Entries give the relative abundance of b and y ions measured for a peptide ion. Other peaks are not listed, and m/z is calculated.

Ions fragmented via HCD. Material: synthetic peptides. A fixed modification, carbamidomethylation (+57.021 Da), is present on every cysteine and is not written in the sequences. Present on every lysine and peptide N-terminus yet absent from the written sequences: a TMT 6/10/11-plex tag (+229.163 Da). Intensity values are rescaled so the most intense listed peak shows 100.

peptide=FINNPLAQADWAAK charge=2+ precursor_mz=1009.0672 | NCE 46
376.276 34 y1+
377.239 100 b1+
447.313 27 y2+
490.323 31 b2+
518.350 18 y3+
604.366 31 b3+
704.429 15 y4+
718.409 34 b4+
815.461 6 b5+
819.456 3 y5+
890.493 3 y6+
928.545 5 b6+
999.582 2 b7+
1089.589 2 y8+
1127.641 1 b8+

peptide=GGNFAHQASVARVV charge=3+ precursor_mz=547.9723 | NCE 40
118.086 1 y1+
217.155 3 y2+
287.192 2 b1+
344.213 2 b2+
373.256 3 y3+
407.214 19 b6++
444.293 12 y4+
458.256 60 b3+
471.243 15 b7++
483.778 7 y9++
506.762 5 b8++
543.361 7 y5+
550.278 2 b9++
605.324 84 b4+
630.393 28 y6+
676.362 100 b5+
678.363 5 y13++
701.430 63 y7+
713.381 4 b12++
813.421 10 b6+
829.489 52 y8+
966.548 10 y9+

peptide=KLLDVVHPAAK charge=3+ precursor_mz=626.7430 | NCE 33
308.205 16 y4++
376.276 5 y1+
376.734 16 y5++
407.302 2 b3++
447.313 10 y2+
464.815 25 b4++
475.803 6 y7++
514.349 22 b5++
518.350 11 y3+
563.884 48 b6++
587.428 1 b1+
615.403 100 y4+
632.413 53 b7++
680.939 1 b8++
716.458 2 b9++
752.462 7 y5+
851.530 1 y6+
928.623 9 b4+
950.598 1 y7+
1027.692 6 b5+
1126.760 15 b6+
1263.819 2 b7+

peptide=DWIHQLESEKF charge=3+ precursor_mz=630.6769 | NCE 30
166.086 2 y1+
345.197 10 b1+
391.213 39 b4++
455.243 100 b5++
491.276 1 y6++
511.785 31 b6++
523.344 16 y2+
531.276 11 b2+
555.306 3 y7++
576.306 44 b7++
619.822 6 b8++
623.835 12 y8++
644.361 41 b3+
652.387 11 y3+
684.343 5 b9++
739.419 35 y4+
773.417 1 y10++
781.419 25 b4+
868.461 39 y5+
909.478 2 b5+
981.545 26 y6+
1109.604 6 y7+

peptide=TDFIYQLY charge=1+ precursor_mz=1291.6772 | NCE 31
182.081 1 y1+
331.218 9 b1+
446.245 78 b2+
593.313 100 b3+
706.397 93 b4+
869.461 67 b5+
997.519 85 b6+
1110.603 23 b7+

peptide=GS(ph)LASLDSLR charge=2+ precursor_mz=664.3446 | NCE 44
175.119 93 y1+
287.192 24 b1+
288.203 15 y2+
375.235 100 y3+
454.190 3 b2+
490.262 8 y4+
567.274 2 b3+
603.346 5 y5+
638.311 5 b4+
690.378 7 y6+
761.415 8 y7+
874.499 11 y8+

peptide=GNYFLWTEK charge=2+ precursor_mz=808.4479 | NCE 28
287.192 14 b1+
376.276 85 y1+
401.235 33 b2+
505.318 36 y2+
564.298 49 b3+
606.366 76 y3+
711.366 62 b4+
792.445 100 y4+
824.450 97 b5+
905.529 49 y5+
1010.530 38 b6+
1052.598 25 y6+
1111.577 16 b7+
1215.661 8 y7+
1240.620 23 b8+
1329.704 6 y8+